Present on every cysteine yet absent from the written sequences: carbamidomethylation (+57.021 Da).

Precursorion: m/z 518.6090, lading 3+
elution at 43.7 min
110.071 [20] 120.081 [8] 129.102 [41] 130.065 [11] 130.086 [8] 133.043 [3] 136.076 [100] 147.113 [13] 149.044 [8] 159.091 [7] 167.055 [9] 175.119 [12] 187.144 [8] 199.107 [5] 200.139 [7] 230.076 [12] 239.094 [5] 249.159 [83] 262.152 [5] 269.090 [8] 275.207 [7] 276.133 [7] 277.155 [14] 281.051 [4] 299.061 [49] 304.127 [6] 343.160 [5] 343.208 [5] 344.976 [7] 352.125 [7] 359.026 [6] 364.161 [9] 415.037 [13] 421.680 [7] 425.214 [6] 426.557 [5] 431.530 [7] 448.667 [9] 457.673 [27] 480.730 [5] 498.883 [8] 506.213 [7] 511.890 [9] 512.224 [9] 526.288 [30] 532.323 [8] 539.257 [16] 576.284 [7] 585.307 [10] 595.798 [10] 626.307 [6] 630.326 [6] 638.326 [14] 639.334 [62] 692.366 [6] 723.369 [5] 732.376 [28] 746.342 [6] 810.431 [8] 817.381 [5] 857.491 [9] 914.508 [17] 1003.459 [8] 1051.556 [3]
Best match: YLPEHGPLDAWKK - very strong, 99%
Mods: none; Elemental formula: C74H108N18O19; Calculated mass: 1552.8038 Da; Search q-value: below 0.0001; Protein match: Large ribosomal subunit protein uL16 (100120189, A0A7M7GGK3); Residues: 199-211; Organism: Nasonia vitripennis; Neutral mass: 1552.805 Da
Peaks accounted for: 147.11 (y1+); 275.21 (y2+); 532.32 (y4+); 857.49 (y7+); 914.51 (y8+); 526.29 (y9++); 639.33 (y11++); 426.56 (y11+++); 277.16 (b2+); 129.10 (y1-H2O+); 130.09 (y1-NH3+); 630.33 (y5-NH3+); 249.16 (a2+); 364.16 (internal PEH); 110.07 (immonium H); 136.08 (immonium Y); 159.09 (immonium W)

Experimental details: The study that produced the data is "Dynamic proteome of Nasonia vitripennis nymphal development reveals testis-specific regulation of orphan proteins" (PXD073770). Organism(s): Nasonia vitripennis. Digestion: trypsin. Instrument of acquisition: Q Exactive HF.